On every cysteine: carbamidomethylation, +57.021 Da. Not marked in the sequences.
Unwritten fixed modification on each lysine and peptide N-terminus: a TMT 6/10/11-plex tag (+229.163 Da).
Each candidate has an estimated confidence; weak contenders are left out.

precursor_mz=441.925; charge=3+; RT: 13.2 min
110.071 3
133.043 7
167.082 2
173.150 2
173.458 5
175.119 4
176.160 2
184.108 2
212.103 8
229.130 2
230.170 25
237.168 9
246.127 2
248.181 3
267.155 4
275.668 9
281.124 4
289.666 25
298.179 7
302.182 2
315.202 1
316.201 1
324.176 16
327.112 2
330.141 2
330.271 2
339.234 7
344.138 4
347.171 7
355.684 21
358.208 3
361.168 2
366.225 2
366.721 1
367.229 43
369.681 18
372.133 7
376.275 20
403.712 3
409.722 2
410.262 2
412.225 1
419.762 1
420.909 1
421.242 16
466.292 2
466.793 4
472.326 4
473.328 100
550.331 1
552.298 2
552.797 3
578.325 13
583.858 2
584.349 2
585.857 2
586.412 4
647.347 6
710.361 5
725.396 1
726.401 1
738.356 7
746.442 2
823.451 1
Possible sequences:
1. HPNCLPK | high, 98%
Mods: only the fixed ones
Calculated monoisotopic mass: 1322.7535 Da
Bonds covered: 5 of 6
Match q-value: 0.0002
Observed mass: 1322.753 Da
Order taken from the database: P2-N3
Peak annotations: [(110.071, "imm(H)"), (133.043, "imm(C(cam))"), (184.108, "internal PN-28"), (212.103, "internal PN"), (230.170, "whole tag"), (237.168, "y2^2"), (289.666, "b3^2"), (339.234, "a1"), (361.168, "b4-17^2"), (367.229, "b1"), (369.681, "b4^2"), (372.133, "internal PNC"), (376.275, "y1"), (473.328, "y2"), (550.331, "a3"), (578.325, "b3"), (586.412, "y3"), (710.361, "a4"), (738.356, "b4"), (746.442, "y4")]

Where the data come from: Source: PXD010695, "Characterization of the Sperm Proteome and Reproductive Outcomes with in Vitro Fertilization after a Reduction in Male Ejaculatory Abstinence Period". Sample origin: Homo sapiens. Sperm proteins digested with trypsin; label-free LC-MS/MS proteomics and analysis of lysine modifications (trimethyl, butyryl, propionyl, malonyl). Conditions of this sample: material: sperm from semen; clinical group: normal. Peptides were produced with trypsin as the protease. Instrument = Orbitrap Fusion; fragmentation = HCD.